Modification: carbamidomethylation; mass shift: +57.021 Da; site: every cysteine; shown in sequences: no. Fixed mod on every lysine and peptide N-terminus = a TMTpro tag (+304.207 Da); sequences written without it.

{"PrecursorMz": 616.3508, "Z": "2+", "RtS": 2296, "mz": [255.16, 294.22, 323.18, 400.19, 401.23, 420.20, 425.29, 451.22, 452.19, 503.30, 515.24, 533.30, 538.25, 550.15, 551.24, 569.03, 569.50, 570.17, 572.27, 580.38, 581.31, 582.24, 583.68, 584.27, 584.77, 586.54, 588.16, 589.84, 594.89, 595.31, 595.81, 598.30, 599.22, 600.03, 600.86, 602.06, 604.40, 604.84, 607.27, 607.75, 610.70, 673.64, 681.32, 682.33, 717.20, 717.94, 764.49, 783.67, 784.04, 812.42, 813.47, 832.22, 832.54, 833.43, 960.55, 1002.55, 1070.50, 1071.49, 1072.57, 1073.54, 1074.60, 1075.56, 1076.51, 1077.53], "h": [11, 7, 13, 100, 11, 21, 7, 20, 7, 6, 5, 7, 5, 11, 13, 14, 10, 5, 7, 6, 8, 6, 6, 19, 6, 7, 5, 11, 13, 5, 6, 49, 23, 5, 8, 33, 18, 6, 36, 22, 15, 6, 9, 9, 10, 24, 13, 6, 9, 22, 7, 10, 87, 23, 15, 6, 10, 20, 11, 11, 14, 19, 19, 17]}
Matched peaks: y4 = 400.19, y8 = 812.42, b1 +D = 420.20, b3 +AL = 604.40, b5 +DL = 832.54, b7 +GA = 960.55, y2-NH3 = 255.16, prec-H2O^2 = 607.27, y4 iso1 = 401.23, y8 iso1 = 813.47, b5 iso1 = 833.43
Rank 1: DALDLGAPR 65% / DALLDGAPR 10%
The peaks leave doubt about the order of one residue pair.
Measured neutral mass: 1230.687 Da

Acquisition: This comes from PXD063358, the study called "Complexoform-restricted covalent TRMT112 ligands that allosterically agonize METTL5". Source organism: Homo sapiens. Ramos cells treated with competitors (50 µM, 3 h) then alkyne probes (10 µM, 1 h); lysate click-conjugated to biotin-azide, streptavidin-enriched, on-bead trypsin digest, TMT labelled, fractionated; C18 nanoLC, Orbitrap MS3-based TMT quantification. Conditions of this sample: strain: Ramos; material: cells; extract: streptavidin enrichment of probe-labelled proteins (protein-directed ABPP); method: TMT multiplex, MS3, Orbitrap; multiplexed conditions: DMSO or competitors FWG-1A, FWG-1B, FWG-2A, FWG-2B (50 µM, 3 h) followed by alkyne probes FWG-3A, FWG-3B, FWG-4A, FWG-4B (10 µM, 1 h); fraction: 05. The peptides result from digestion with trypsin. Fragment ions were generated by CID. Fragment masses are of low resolution, good to about 0.5 m/z.